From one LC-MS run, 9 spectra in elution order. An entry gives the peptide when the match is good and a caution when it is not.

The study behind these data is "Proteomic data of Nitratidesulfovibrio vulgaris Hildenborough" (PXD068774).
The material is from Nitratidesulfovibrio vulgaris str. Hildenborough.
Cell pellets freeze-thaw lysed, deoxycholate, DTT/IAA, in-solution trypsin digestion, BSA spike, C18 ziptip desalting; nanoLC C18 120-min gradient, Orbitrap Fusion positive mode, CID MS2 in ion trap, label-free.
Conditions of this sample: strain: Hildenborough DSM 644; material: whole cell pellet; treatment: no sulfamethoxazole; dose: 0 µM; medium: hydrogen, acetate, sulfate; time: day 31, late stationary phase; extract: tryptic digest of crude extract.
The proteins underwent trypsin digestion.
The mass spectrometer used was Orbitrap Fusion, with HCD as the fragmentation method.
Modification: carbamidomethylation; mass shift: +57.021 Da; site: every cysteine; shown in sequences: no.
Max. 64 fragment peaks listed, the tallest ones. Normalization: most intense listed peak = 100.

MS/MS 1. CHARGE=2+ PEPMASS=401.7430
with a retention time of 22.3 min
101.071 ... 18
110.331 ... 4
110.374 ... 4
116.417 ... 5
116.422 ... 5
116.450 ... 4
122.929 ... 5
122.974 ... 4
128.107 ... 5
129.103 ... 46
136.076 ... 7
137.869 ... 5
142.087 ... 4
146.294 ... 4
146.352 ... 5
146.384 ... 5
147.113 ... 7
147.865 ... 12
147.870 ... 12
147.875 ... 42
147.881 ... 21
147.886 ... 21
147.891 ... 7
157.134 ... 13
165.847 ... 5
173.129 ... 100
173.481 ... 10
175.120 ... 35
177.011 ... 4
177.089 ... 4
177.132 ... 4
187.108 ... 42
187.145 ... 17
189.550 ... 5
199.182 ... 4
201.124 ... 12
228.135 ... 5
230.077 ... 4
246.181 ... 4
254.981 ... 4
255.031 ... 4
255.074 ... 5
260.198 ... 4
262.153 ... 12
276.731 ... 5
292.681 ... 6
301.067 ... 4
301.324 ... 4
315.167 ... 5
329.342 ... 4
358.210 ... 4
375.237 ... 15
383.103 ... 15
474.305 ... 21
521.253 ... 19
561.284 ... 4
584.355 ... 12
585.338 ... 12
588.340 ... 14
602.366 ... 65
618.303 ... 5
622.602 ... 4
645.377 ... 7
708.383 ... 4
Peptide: TVQVLSR
Estimated confidence: strong, 95%
Formula: C34H63N11O11
Explained intensity: 40%
Protein: ATP-dependent Clp protease, ATP-binding subunit ClpA (clpA, Q72BN3)
Fragment matches:
imm Q: 101.071
a2: 173.129
y1: 175.120
b2: 201.124
y2: 262.153
y5-H2O^2+: 292.681
y3-NH3: 358.210
y3: 375.237
y4: 474.305
y5-H2O: 584.355
y5-NH3: 585.338
y5: 602.366

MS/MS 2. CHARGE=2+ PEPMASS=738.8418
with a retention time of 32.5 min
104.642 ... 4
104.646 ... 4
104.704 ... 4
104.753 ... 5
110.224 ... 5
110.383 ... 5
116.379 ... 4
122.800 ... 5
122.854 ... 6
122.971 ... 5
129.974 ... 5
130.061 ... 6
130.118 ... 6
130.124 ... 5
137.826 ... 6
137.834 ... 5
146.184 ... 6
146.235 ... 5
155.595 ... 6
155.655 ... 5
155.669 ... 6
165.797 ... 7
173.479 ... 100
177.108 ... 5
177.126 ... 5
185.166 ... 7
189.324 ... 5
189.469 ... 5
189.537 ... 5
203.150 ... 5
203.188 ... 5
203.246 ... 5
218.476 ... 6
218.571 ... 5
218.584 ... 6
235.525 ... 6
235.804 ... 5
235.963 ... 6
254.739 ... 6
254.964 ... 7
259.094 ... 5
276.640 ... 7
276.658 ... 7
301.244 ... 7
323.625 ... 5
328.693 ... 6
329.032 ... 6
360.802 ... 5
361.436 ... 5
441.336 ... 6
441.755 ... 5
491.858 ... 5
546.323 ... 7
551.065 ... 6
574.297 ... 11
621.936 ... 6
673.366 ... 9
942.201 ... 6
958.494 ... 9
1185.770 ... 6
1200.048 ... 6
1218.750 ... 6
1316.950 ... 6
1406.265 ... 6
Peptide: EMGNSGEVVADNVR
Estimated confidence: weak, 60%
Fragment matches:
y5: 574.297
y6: 673.366
y9: 958.494

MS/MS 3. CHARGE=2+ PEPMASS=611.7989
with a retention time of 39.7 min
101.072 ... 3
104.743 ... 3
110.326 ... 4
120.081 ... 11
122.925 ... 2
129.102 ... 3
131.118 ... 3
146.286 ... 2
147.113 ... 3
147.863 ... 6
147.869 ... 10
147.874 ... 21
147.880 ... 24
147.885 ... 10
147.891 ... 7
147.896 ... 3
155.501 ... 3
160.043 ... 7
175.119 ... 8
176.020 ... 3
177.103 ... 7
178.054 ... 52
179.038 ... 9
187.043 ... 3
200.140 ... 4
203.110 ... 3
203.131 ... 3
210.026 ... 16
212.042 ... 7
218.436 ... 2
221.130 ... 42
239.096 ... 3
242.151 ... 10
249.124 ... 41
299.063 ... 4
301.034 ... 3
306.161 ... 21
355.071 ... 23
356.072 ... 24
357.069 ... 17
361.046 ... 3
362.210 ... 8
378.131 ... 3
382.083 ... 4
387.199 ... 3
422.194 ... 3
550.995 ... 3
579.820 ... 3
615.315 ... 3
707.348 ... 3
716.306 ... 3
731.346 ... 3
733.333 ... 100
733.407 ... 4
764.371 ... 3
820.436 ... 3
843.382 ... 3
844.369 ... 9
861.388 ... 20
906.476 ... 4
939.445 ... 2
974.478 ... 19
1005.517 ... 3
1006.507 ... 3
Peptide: TFIQPSQDMR
Estimated confidence: very strong, 99%
Formula: C52H83N15O17S
Explained intensity: 47%
Protein: Amidophosphoribosyltransferase (purF, Q72FQ2)
Fragment matches:
imm Q: 101.072
imm F: 120.081
y1: 175.119
a2: 221.130
int(IQ): 242.151
b2: 249.124
y2: 306.161
b3: 362.210
y7-H2O^2+: 422.194
y6-NH3: 716.306
y6: 733.333
y7-H2O: 843.382
y7-NH3: 844.369
y7: 861.388
y8: 974.478

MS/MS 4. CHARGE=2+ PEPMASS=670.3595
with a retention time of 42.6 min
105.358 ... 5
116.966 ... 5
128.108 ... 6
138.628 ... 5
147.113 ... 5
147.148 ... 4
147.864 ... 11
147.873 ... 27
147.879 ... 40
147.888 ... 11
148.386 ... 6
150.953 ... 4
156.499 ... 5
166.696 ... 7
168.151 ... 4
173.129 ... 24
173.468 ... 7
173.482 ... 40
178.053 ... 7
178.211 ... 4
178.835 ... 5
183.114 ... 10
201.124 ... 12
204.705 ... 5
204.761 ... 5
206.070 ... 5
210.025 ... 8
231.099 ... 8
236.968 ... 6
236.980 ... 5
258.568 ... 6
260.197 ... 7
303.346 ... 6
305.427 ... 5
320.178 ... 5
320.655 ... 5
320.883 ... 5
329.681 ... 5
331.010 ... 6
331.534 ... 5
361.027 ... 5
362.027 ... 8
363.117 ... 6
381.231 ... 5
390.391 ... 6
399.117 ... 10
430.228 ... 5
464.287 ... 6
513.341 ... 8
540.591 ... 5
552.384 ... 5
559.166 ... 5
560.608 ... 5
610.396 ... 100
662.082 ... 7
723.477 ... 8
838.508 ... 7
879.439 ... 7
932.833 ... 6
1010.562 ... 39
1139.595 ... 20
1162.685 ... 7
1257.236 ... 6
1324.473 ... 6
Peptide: VTEGDDLPPGVIK
Estimated confidence: very strong, 99%
Formula: C59H98N14O21
Explained intensity: 38%
Protein: DNA-directed RNA polymerase subunit beta (rpoB, Q727C7)
Fragment matches:
y1: 147.113
a2: 173.129
b2-H2O: 183.114
b2: 201.124
y2: 260.197
int(PPGVI): 464.287
y5: 513.341
y6: 610.396
y7: 723.477
y8: 838.508
y10: 1010.562
y11: 1139.595

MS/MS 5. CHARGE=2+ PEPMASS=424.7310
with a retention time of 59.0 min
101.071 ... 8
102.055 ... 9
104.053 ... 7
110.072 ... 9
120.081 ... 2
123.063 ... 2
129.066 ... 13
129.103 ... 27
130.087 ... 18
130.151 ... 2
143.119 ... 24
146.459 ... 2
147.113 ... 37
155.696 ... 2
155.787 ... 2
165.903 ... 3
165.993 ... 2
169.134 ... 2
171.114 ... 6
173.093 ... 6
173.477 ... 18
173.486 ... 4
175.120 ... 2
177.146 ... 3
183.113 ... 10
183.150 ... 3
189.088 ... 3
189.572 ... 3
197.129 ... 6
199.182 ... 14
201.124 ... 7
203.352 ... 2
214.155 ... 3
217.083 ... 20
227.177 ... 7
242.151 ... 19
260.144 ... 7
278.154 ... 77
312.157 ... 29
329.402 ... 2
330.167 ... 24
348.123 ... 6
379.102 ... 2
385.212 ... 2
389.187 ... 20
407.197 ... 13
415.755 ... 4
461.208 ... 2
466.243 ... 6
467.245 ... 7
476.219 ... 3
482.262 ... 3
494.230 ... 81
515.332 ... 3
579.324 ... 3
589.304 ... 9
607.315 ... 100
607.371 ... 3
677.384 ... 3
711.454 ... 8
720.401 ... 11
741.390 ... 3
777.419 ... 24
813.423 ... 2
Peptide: AGILSEMK
Estimated confidence: very strong, 99%
Formula: C36H65N9O12S
Explained intensity: 84%
Protein: Small ribosomal subunit protein bS21 (rpsU, Q72B46)
Fragment matches:
a2: 101.071
imm E: 102.055
imm M: 104.053
b2: 129.066
y1-H2O: 129.103
y1-NH3: 130.087
int(GI-CO): 143.119
y1: 147.113
int(GI): 171.114
int(LS-H2O): 183.113
int(SE-CO): 189.088
int(IL-CO): 199.182
int(LS): 201.124
a3: 214.155
int(SE): 217.083
int(IL): 227.177
b3: 242.151
y2-H2O: 260.144
y2: 278.154
int(LSE-H2O): 312.157
int(LSE): 330.167
int(SEM): 348.123
y3-H2O: 389.187
y3: 407.197
int(LSEM): 461.208
y4-H2O: 476.219
y4: 494.230
y5-H2O: 589.304
y5: 607.315
y6: 720.401
y7: 777.419

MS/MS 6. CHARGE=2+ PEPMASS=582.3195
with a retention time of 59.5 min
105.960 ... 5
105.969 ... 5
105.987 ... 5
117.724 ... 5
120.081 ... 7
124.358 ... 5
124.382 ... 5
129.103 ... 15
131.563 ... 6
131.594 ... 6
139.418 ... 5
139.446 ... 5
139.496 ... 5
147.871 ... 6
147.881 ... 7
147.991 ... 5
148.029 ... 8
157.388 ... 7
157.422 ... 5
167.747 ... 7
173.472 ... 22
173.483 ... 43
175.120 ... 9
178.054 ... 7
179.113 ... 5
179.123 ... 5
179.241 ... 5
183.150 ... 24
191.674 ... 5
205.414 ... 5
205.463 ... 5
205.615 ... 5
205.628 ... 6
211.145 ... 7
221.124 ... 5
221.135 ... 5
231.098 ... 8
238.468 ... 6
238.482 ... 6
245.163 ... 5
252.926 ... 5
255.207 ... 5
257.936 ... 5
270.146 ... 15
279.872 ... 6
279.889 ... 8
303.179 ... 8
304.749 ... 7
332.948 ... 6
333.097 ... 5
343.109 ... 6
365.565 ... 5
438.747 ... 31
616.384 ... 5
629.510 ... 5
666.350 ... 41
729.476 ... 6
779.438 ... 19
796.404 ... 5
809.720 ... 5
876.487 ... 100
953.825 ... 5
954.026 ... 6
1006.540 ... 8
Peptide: SSIPISVEGFK
Estimated confidence: strong, 90%
Formula: C53H86N12O17
Explained intensity: 37%
Protein: Transcription elongation factor GreA (greA, Q725M4)
Fragment matches:
imm F: 120.081
y1-H2O: 129.103
b3-H2O: 270.146
y8^2+: 438.747
y6: 666.350
y7: 779.438
y8: 876.487

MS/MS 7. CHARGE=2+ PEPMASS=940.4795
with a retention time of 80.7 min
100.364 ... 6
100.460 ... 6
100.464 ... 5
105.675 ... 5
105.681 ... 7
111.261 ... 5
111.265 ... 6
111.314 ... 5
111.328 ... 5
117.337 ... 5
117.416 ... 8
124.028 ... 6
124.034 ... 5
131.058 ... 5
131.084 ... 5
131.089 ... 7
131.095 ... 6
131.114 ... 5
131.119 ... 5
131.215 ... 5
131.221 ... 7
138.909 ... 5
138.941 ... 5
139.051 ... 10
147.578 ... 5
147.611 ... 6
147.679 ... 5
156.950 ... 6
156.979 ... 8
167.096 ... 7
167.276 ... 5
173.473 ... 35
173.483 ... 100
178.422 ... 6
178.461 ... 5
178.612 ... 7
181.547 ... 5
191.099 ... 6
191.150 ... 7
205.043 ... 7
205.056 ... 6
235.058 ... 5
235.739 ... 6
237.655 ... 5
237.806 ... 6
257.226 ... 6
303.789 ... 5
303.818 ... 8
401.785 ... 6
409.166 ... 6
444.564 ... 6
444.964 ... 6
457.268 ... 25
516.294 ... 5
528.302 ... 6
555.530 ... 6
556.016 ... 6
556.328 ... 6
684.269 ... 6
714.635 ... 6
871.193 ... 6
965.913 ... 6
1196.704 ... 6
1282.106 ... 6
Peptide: HEGDTGSPEVQVALLTAR
Estimated confidence: weak, 60%
Fragment matches:
b7: 684.269
y11: 1196.704

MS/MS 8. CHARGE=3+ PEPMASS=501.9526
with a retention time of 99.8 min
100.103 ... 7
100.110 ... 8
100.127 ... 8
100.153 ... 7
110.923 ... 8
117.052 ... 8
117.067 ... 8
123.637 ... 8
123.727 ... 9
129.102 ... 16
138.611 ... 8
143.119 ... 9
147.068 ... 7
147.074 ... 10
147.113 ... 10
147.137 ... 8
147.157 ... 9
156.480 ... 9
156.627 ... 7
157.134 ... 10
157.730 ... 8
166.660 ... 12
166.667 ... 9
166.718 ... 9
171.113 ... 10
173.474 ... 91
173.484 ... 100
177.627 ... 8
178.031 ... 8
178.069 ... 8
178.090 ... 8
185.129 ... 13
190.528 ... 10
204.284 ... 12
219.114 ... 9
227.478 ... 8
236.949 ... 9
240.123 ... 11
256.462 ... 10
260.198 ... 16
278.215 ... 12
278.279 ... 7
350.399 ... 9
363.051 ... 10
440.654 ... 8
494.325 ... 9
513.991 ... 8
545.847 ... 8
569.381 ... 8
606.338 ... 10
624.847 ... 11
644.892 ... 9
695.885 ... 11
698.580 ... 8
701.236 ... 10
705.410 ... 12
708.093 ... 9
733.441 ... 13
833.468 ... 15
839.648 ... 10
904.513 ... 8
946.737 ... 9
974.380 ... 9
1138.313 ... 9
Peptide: LAAFEDKDIGAILK
Estimated confidence: strong, 90%
Formula: C69H114N16O21
Explained intensity: 11%
Protein: DAK2 domain protein (DVU_0980, Q72DE9)
Fragment matches:
y1-H2O: 129.102
y1: 147.113
a2: 157.134
b2: 185.129
y2: 260.198
y11^2+: 624.847
y13^2+: 695.885

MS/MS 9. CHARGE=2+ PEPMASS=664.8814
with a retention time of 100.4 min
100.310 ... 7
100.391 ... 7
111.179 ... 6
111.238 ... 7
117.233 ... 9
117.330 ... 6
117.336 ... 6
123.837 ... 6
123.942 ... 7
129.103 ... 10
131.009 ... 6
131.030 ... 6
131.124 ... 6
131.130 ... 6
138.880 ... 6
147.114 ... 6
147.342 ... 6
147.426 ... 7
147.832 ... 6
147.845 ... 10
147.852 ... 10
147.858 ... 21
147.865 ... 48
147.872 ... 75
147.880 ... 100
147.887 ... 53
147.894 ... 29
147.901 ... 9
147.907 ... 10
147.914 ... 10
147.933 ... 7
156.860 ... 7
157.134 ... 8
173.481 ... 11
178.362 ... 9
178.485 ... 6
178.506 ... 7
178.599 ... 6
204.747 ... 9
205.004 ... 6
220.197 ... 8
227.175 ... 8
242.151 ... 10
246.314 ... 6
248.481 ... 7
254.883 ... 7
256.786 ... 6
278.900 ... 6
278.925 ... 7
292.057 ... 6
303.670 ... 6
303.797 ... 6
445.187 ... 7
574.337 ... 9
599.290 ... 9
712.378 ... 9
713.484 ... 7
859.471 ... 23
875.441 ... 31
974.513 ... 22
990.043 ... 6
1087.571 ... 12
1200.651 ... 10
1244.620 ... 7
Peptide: KLDIGDIVGVSGR
Estimated confidence: strong, 90%
Formula: C57H101N17O19
Explained intensity: 7%
Protein: Lysine--tRNA ligase (lysS, Q729H5)
Fragment matches:
y6: 574.337
y9: 859.471
y11: 1087.571
y12: 1200.651